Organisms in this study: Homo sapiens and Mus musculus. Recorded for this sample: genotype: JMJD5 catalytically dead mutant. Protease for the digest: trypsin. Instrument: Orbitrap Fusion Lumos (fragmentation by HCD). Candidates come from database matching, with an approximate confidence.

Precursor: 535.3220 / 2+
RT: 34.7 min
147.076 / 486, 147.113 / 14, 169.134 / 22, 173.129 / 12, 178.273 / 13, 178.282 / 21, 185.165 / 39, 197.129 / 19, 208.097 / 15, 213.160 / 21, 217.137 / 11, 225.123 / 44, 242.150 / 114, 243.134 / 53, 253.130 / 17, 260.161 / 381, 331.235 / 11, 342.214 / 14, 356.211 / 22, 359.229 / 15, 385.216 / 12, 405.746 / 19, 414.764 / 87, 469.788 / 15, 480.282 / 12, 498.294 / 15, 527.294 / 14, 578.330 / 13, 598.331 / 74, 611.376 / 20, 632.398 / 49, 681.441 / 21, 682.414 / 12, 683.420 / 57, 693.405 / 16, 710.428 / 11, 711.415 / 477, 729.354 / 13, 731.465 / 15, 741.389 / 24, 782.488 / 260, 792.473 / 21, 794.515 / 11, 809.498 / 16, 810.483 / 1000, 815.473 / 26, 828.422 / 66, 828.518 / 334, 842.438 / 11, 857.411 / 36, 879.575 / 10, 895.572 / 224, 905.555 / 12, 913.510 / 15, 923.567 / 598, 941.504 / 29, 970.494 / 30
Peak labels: 147.076 (y1); 260.161 (y2); 359.229 (y3); 385.216 (b3); 527.294 (b5); 598.331 (b6); 711.415 (b7); 356.211 (b7++); 810.483 (b8); 405.746 (b8++); 923.567 (b9); 242.150 (y2-H2O); 243.134 (y2-NH3); 693.405 (b7-H2O); 792.473 (b8-H2O); 905.555 (b9-H2O); 683.420 (a7); 782.488 (a8); 895.572 (a9); 185.165 (internal-LV-CO); 213.160 (internal-LV)
Matches: {"EVRAAALVLQ": 0.99}
Mods: none; Molecular formula: C47H84N14O14; Theoretical neutral mass: 1068.6291 Da; Bond coverage: 6 of 9; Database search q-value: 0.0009; Observed mass: 1068.629 Da; Termini: one end was not made by the enzyme; Order taken from the database: E1-R3